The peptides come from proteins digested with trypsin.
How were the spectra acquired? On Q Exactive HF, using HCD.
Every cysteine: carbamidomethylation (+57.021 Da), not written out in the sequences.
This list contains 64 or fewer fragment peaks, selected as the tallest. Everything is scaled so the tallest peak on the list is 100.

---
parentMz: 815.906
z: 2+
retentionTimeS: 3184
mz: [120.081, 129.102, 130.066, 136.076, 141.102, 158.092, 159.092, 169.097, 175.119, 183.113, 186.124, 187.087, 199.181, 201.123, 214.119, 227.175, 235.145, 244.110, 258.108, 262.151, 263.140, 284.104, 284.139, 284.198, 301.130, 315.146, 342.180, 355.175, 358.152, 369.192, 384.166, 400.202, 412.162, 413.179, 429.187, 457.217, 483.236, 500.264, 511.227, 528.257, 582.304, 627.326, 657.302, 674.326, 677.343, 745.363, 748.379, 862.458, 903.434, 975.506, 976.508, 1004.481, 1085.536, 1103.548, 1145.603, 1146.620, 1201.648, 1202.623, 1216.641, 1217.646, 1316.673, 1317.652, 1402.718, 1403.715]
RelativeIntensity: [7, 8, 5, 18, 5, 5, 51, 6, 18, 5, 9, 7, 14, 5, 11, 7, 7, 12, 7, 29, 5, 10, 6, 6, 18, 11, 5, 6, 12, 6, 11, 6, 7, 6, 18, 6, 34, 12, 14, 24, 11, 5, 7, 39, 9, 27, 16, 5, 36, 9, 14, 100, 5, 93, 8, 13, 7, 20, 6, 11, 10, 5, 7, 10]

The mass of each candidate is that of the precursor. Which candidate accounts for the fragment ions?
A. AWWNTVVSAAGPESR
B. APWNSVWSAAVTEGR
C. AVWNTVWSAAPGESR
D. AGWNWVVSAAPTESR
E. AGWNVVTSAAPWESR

E
The b and y ion matches total 2 for A, 3 for B, 2 for C, 6 for D and 13 for E.

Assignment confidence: 0.99
Fragment ions: y9 = 1004.481 | y10 = 1103.548 | immonium W = 159.092 | y5 = 674.326 | y8 = 903.434 | y2 = 262.151 | y6 = 745.363 | b5 = 528.257 | y11 = 1202.623 | y1 = 175.119 | b4 = 429.187 | internal WN = 301.130 | b5-NH3 = 511.227 | internal GWN = 358.152 | a5 = 500.264 | internal GW = 244.110 | internal NV = 214.119 | b3 = 315.146 | y12 = 1316.673 | internal NV-CO = 186.124 | y5-NH3 = 657.302 | b4-NH3 = 412.162 | internal APW = 355.175 | internal AP = 169.097 | internal PW = 284.139 | internal GWNV = 457.217 | y10-H2O = 1085.536 | internal AP-CO = 141.102 | b6 = 627.326 | internal VT = 201.123 | internal VT-H2O = 183.113 | y1-NH3 = 158.092
Likely interfering peptide: ILGEAGLNIAGMQVSR/2 at m/z 814.95, with b2 = 227.175 | b3 = 284.198 | y6 = 677.343 | y7 = 748.379 | y9 = 975.506 | y12 = 1216.641 | y14 = 1402.718